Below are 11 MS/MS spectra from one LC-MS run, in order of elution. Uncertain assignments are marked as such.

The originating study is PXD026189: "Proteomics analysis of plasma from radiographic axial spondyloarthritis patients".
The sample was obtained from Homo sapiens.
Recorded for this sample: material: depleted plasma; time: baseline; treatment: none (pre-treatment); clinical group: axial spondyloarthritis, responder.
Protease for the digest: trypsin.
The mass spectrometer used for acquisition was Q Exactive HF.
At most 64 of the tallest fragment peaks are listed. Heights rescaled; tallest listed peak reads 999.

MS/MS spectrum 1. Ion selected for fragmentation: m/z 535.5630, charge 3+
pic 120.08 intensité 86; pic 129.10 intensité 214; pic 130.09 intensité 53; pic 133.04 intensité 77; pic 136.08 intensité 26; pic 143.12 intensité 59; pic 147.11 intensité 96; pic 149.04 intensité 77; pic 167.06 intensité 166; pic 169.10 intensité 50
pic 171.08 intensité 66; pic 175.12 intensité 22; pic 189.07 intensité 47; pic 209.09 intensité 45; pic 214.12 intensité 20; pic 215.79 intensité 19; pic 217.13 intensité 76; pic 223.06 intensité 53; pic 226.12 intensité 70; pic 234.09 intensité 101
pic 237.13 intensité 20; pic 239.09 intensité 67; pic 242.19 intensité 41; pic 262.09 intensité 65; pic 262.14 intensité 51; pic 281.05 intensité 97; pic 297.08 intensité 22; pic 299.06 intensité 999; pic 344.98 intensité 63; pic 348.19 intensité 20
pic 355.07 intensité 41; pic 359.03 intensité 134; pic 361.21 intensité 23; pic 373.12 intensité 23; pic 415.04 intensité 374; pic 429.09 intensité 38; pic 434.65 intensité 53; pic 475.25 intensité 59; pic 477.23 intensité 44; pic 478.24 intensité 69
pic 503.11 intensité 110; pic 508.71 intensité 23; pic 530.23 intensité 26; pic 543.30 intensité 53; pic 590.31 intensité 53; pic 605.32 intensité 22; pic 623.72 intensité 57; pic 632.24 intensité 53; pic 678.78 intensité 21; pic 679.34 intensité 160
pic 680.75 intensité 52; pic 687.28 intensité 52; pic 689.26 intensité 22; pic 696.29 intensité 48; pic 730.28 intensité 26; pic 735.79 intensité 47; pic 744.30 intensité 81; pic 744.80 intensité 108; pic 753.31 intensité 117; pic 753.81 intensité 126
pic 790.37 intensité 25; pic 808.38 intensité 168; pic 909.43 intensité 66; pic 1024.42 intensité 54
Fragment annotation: {"y1": 147.11, "y3": 348.19, "y4": 477.23, "y5": 590.31, "y10 2+": 632.24, "y11 2+": 696.29, "y12 2+": 753.31, "b2": 214.12, "b7 2+": 434.65, "y1-H2O": 129.10, "y1-NH3": 130.09, "y10-NH3 2+": 623.72, "y11-H2O 2+": 687.28, "y12-H2O 2+": 744.30, "y12-NH3 2+": 744.80, "F immonium": 120.08, "y12 2+ M+1": 753.81}
First choice: VNKDDEEFIESNK, carrying a calcium ion in place of two protons (+37.947 Da) at an undetermined site
Probability: 0.90
From protein: Ceruloplasmin (CP, P00450)
Organism: Homo sapiens
Measured neutral mass: 1603.667 Da

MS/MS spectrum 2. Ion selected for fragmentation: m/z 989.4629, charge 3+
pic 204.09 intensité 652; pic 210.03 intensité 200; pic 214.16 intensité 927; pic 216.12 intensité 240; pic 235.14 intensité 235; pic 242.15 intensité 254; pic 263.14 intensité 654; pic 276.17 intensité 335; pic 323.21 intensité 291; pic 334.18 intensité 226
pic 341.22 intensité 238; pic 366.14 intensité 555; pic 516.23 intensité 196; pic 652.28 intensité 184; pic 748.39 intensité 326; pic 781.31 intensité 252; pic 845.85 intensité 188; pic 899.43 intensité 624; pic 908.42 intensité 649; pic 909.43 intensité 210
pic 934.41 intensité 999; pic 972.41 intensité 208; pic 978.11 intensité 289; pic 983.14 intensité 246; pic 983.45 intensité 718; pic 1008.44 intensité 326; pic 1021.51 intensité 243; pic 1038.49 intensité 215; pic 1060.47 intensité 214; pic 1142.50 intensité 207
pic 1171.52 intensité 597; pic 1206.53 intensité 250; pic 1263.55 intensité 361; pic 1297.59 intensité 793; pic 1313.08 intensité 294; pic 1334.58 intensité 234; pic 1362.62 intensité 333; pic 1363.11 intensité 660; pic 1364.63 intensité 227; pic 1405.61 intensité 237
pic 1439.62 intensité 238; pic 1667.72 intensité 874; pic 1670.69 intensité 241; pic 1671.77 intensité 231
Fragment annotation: {"y2": 276.17, "y6": 748.39, "y7": 908.42, "y8": 1021.51, "y16 2+": 1060.47, "y19 2+": 1263.55, "y20 2+": 1313.08, "y21 2+": 1362.62, "b2": 242.15, "b3": 341.22, "b3-H2O": 323.21, "a2": 214.16, "prec-H2O 3+": 983.14, "prec-NH3 3+": 983.45}
First choice: QIVVDKYYQENFC[Carbamidomethyl]EQIC[Carbamidomethyl]SKQETR isolated at M+1
Probability: 0.80
Alternative assignments: QIVVDKYYQENFC[Carbamidomethyl]EQ[Deamidated]IC[Carbamidomethyl]SKQETR (prob. 0.05)
A deamidated peptide is hard to tell from a heavier isotope of the unmodified one.
From protein: Complement component C6 (C6, P13671)
Organism: Homo sapiens
Measured neutral mass: 2965.367 Da (M+1 peak)

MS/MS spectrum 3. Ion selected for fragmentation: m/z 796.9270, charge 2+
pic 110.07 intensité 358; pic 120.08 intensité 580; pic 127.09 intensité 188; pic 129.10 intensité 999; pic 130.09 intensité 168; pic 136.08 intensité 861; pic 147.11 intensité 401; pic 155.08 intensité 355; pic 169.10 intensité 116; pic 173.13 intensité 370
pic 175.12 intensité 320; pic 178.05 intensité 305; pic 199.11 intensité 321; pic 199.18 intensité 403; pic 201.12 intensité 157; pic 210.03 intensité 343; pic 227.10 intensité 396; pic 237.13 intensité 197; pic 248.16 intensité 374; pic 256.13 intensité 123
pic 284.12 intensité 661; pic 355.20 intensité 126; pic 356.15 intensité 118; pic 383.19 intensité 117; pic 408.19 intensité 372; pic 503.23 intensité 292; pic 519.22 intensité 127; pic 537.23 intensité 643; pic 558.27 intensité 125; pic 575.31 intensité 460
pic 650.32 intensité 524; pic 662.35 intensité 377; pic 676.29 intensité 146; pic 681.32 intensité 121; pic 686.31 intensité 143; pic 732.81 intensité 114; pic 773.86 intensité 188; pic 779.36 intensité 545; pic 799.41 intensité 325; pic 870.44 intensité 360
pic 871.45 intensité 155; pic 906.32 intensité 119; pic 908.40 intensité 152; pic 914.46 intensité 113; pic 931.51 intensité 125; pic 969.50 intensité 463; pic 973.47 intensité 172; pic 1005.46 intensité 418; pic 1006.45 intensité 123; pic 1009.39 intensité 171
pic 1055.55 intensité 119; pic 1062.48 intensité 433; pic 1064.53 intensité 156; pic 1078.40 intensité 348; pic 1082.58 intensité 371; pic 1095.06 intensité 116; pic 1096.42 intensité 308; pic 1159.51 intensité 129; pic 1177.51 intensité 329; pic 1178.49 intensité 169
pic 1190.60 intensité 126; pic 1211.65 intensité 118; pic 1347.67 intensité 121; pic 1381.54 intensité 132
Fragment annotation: {"y1": 147.11, "y4": 575.31, "y5": 662.35, "y6": 799.41, "y7": 870.44, "y8": 969.50, "y9": 1082.58, "b2": 155.08, "b3": 284.12, "b4": 383.19, "b9": 931.51, "y1-H2O": 129.10, "y1-NH3": 130.09, "b9-NH3": 914.46, "a2": 127.09, "a3": 256.13, "a4": 355.20, "H immonium": 110.07}
First choice: GPEVQLVAHSPW[Dioxidation]LK
Probability: 0.85
Modified residues: dioxidation on W12
Matched intensity: 33%
Measured neutral mass: 1591.839 Da

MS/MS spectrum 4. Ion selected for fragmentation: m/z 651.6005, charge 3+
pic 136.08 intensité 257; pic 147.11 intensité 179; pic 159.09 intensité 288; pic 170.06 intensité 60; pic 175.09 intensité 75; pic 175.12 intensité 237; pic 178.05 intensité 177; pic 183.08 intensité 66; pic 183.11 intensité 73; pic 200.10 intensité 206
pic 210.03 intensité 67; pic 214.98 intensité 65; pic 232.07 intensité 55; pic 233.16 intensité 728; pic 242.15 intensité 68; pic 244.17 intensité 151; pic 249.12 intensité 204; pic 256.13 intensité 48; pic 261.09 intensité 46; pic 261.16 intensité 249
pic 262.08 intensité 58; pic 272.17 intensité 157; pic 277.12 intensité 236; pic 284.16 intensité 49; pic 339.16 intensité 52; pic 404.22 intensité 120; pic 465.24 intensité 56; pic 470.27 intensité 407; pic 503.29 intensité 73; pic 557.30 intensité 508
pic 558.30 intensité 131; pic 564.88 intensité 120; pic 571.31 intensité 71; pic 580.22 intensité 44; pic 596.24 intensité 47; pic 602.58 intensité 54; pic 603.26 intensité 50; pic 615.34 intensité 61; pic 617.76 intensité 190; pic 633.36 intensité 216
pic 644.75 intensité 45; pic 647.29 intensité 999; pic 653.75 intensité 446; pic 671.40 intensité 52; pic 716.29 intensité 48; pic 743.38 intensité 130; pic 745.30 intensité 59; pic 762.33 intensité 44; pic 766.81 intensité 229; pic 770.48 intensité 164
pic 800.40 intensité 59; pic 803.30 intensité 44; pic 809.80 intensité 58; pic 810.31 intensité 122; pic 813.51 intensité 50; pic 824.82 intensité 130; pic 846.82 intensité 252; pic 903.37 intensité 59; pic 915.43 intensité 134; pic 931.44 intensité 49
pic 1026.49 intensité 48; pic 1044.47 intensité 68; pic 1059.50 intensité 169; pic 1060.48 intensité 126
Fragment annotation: {"y1": 175.12, "y5": 647.29, "y13 2+": 716.29, "y14 2+": 766.81, "y15 2+": 846.82, "y15 3+": 564.88, "y16 2+": 903.37, "y16 3+": 602.58, "b2": 261.16, "a2": 233.16, "int. VSP": 284.16, "Y immonium": 136.08}
First choice: FLC[Carbamidomethyl]TGGVSPYADPNTC[Carbamidomethyl]R + a calcium ion in place of two protons (+37.947 Da) (site open)
Probability: 0.40
Measured neutral mass: 1951.780 Da

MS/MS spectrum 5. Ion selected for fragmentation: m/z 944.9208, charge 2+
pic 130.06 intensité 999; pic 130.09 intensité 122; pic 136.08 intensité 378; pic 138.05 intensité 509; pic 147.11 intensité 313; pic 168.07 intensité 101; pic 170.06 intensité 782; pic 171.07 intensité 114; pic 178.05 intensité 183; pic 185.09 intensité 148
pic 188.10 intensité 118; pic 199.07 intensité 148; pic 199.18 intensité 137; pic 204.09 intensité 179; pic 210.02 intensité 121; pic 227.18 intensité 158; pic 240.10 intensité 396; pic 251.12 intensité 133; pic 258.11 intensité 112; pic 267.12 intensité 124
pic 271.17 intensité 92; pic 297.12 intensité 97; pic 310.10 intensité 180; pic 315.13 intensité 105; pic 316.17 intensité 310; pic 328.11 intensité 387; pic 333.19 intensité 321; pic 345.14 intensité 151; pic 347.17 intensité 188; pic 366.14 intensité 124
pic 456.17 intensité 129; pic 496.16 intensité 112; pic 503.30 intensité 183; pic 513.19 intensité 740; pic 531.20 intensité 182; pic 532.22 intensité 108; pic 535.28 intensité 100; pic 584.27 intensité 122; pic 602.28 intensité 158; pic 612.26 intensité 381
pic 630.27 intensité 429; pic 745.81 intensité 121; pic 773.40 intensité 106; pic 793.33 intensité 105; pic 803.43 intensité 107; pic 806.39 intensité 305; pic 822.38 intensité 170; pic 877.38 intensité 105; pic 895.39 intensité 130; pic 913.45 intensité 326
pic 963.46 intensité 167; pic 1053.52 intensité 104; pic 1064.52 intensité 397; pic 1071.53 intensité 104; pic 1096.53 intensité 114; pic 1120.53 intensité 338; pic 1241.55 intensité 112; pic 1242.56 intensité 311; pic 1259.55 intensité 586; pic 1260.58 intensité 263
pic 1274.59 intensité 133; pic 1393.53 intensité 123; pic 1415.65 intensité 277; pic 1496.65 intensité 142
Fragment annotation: none made
First choice: unknown
Measured neutral mass: 1887.827 Da

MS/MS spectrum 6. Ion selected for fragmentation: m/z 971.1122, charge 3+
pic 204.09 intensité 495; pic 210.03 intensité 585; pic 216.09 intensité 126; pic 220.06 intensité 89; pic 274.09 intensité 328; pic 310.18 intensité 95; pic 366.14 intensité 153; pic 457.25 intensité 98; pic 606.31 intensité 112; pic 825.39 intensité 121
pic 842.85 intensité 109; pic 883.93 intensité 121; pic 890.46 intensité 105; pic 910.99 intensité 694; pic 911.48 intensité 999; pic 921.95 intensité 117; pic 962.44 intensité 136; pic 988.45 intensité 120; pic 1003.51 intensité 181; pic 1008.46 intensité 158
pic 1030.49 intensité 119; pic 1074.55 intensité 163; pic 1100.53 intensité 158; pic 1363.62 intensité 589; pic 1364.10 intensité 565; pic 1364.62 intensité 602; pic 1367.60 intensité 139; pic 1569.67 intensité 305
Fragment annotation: {"y2": 310.18, "y7": 825.39, "y8": 988.45, "y11": 1367.60, "y13": 1569.67, "y24 2+": 1364.10, "b10": 1003.51, "b11": 1074.55, "b12 2+": 606.31, "b18 2+": 962.44}
First choice: SPPEISHGVVAHMSDSYQ[Deamidated]YGEEVTYK
Probability: 0.70
Alternative assignments: SPPEISHGVVAHMSDSYQYGEEVTYK isolated at M+1 (prob. 0.20)
A deamidated peptide is hard to tell from a heavier isotope of the unmodified one.
From protein: Complement factor H (CFH, P08603)
Organism: Homo sapiens
Measured neutral mass: 2910.315 Da

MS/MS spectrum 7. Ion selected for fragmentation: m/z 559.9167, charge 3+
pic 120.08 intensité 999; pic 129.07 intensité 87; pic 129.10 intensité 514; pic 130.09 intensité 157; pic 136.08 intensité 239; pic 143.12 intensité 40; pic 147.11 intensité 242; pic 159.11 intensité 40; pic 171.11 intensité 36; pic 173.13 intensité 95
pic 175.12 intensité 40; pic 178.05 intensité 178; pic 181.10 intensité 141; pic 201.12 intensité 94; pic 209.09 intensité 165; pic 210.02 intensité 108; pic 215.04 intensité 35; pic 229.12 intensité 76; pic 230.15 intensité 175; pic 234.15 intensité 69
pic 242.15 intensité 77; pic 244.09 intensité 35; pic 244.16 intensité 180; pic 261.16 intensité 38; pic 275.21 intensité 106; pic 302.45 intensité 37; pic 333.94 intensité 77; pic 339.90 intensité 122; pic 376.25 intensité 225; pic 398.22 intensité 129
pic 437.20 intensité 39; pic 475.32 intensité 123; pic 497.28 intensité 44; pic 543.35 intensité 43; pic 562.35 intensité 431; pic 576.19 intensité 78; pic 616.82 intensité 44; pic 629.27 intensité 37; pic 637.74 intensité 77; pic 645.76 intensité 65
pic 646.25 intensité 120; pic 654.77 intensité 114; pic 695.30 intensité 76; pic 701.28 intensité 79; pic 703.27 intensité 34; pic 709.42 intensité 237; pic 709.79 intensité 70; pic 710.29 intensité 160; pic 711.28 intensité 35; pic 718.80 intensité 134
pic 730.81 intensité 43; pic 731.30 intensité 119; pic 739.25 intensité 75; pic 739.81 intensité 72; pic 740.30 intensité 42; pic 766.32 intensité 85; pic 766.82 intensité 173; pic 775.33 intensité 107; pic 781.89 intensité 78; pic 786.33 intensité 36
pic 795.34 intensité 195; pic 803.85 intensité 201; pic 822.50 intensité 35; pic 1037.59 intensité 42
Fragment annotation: none made
First choice: no peptide assigned
Measured neutral mass: 1676.728 Da

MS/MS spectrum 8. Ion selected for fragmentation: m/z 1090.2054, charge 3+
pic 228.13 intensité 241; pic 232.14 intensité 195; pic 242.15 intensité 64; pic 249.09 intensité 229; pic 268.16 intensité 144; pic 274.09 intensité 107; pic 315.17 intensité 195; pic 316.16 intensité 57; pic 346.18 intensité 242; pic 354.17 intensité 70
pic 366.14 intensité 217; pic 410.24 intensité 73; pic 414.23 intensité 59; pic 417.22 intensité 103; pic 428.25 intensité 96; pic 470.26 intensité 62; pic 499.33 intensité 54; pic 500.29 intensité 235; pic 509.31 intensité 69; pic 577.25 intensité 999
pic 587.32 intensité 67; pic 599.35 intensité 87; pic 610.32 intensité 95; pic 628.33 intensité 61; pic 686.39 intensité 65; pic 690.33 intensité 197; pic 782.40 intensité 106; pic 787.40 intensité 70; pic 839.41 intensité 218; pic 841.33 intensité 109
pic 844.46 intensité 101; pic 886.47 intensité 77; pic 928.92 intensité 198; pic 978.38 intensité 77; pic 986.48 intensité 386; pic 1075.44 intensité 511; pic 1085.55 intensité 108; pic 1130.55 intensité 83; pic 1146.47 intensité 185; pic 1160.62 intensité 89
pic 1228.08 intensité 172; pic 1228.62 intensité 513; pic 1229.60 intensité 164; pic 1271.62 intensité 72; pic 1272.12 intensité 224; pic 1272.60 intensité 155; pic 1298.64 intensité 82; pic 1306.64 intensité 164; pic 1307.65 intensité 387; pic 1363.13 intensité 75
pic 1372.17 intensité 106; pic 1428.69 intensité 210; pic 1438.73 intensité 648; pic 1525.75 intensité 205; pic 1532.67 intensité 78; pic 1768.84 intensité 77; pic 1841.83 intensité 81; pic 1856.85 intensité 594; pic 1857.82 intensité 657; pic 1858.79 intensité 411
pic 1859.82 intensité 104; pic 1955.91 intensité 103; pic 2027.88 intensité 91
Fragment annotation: {"y2": 232.14, "y3": 346.18, "y4": 417.22, "y5": 577.25, "y6": 690.33, "y7": 841.33, "y8": 978.38, "y9": 1075.44, "y10": 1146.47, "y16": 1856.85, "y16 2+": 928.92, "y17": 1955.91, "y22 2+": 1228.08, "y23 2+": 1271.62, "b4": 414.23, "y24-NH3 2+": 1298.64, "y25-NH3 2+": 1363.13, "b3-H2O": 268.16, "b5-H2O": 509.31, "int. SVQ": 315.17, "int. PAF": 316.16, "int. SVQL": 428.25, "int. PAFLA": 500.29, "int. PAFLAV": 599.35}
First choice: VSVQLEASPAFLAVPVEKEQAPHC[Trioxidation]IC[Carbamidomethyl]ANGR
Probability: 0.40
Measured neutral mass: 3267.594 Da

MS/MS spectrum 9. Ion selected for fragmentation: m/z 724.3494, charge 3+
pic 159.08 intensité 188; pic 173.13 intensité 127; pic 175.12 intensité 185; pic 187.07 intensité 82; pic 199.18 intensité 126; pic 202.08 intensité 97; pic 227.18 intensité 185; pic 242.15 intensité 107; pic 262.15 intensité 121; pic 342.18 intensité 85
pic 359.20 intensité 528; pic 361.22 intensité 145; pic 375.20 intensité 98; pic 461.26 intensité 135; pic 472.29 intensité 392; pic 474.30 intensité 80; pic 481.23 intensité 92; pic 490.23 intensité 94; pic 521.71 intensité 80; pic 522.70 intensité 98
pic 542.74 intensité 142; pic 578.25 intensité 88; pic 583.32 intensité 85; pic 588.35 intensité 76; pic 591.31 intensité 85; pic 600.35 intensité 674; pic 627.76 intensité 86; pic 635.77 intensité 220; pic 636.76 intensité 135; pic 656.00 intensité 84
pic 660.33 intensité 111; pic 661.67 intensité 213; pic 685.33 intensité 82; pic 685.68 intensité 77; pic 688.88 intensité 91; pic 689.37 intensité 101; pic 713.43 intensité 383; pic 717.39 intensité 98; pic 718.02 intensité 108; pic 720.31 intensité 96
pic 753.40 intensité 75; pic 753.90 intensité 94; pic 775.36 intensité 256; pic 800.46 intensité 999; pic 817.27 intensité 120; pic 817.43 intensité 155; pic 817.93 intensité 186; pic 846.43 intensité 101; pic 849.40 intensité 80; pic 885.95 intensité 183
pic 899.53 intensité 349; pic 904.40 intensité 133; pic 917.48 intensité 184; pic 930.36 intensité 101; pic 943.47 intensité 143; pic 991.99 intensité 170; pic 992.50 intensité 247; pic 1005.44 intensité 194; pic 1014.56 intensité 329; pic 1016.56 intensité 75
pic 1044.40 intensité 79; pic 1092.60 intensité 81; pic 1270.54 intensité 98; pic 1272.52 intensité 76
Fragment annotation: {"y1": 175.12, "y2": 262.15, "y3": 359.20, "y4": 472.29, "y5": 600.35, "y6": 713.43, "y7": 800.46, "y8": 899.53, "y9": 1014.56, "b2": 187.07, "b7": 817.27, "b8": 930.36, "b9": 1044.40, "b9 2+": 522.70, "b11": 1272.52, "b11 2+": 636.76, "y3-NH3": 342.18, "y5-NH3": 583.32, "b11-H2O 2+": 627.76, "a2": 159.08, "int. LQ": 242.15}
First choice: DAPDHQELNLDVSLQLPSR + an aluminium ion in place of three protons (+23.958 Da) (site open)
Probability: 0.90
From protein: Complement C3 (C3, P01024)
Organism: Homo sapiens
Measured neutral mass: 2170.026 Da

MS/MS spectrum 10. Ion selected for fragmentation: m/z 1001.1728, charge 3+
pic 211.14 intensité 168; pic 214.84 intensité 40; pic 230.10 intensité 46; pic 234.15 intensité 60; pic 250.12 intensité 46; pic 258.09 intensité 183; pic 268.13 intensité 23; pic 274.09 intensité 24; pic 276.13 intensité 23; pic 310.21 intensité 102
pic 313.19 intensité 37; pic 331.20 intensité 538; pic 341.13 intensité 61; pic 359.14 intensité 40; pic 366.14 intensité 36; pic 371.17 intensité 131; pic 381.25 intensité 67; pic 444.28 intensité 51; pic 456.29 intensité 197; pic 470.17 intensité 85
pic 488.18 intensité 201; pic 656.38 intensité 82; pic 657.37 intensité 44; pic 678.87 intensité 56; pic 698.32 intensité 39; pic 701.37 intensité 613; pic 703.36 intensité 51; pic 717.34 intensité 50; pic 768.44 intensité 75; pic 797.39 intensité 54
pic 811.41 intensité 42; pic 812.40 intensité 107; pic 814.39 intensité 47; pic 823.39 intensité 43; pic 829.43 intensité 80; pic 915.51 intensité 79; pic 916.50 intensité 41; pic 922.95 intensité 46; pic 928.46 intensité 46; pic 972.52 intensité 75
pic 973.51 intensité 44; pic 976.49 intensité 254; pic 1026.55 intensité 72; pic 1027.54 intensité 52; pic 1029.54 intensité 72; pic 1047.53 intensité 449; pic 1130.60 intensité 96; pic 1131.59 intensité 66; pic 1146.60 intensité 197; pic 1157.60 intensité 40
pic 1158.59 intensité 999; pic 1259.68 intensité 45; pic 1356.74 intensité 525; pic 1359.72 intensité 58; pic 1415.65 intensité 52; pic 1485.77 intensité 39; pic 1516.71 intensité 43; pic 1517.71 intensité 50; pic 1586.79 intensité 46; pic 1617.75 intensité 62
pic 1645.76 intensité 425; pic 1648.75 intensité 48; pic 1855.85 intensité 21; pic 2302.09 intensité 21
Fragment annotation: none made
First choice: no peptide assigned
Measured neutral mass: 3000.497 Da

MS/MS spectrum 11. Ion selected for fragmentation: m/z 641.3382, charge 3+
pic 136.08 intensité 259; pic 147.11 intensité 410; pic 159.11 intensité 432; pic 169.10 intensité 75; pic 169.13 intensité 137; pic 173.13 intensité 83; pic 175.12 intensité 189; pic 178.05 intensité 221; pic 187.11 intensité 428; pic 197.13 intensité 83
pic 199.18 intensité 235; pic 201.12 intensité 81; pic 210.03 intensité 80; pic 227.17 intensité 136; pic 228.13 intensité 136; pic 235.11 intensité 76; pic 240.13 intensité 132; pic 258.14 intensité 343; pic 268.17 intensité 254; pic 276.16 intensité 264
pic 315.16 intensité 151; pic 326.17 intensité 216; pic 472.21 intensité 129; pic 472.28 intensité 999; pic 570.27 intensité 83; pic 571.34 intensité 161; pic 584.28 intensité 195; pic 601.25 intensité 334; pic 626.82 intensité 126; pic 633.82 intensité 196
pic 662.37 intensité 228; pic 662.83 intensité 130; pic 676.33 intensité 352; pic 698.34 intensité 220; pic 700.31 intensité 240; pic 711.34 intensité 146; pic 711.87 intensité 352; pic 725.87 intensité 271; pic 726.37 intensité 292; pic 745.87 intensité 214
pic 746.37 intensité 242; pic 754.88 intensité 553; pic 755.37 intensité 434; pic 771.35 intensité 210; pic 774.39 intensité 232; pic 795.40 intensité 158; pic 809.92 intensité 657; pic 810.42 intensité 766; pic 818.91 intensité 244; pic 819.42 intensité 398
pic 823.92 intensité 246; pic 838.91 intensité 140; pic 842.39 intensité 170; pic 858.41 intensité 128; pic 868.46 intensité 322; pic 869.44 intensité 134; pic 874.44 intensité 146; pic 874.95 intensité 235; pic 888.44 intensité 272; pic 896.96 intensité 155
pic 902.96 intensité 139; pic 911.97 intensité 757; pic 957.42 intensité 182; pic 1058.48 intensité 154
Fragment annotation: {"y1": 147.11, "y2": 276.16, "y4": 472.28, "y5": 571.34, "y13 2+": 698.34, "y14 2+": 754.88, "y15 2+": 818.91, "y16 2+": 868.46, "y17 2+": 911.97, "b2": 187.11, "y2-H2O": 258.14, "y15-H2O 2+": 809.92, "y17-H2O 2+": 902.96, "b2-H2O": 169.10, "b3-H2O": 268.17, "a2": 159.11, "int. VP-CO": 169.13, "int. VP": 197.13, "int. VQ": 228.13, "int. SVQ": 315.16, "int. PVE": 326.17, "y15 2+ M+1": 819.42}
First choice: VSVQLEASPAFLAVPVEK + a potassium ion in place of a proton (+37.956 Da) (site open)
Probability: 0.90
From protein: Alpha-2-macroglobulin (A2M, P01023)
Organism: Homo sapiens
Measured neutral mass: 1920.993 Da